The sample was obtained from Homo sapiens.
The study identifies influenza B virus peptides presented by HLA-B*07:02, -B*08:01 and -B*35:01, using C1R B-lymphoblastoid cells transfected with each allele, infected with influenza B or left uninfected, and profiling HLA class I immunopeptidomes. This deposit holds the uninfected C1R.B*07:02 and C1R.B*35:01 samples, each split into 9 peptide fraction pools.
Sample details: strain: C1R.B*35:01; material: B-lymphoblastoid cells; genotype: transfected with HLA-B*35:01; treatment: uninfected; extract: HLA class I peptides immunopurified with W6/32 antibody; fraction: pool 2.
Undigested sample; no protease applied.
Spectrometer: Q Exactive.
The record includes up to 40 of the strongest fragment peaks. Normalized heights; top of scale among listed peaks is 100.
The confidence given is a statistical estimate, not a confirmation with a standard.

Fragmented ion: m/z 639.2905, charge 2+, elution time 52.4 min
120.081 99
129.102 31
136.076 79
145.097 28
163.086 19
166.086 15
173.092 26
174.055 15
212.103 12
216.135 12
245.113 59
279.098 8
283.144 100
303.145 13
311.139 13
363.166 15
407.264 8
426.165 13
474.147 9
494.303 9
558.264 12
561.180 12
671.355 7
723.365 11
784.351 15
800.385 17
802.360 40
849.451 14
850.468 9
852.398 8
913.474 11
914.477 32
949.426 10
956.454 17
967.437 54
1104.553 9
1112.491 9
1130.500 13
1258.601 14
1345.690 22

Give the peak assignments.
* 283.144 = a2
* 120.081 = immonium F
* 136.076 = immonium Y
* 967.437 = y8
* 166.086 = y1
* 1130.500 = y9
* 426.165 = b3
* 311.139 = b2
* 216.135 = int SK
* 723.365 = y6
* 949.426 = y8-H2O
* 494.303 = y4
* 1112.491 = b9
* 474.147 = int DEND
* 279.098 = int YD
* 407.264 = y3

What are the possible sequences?
FYDENDSKLF
Probability correct: 99%

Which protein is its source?
Calcium/calmodulin-dependent protein kinase type 1D (CAMK1D, Q8IU85), residues 221 to 230.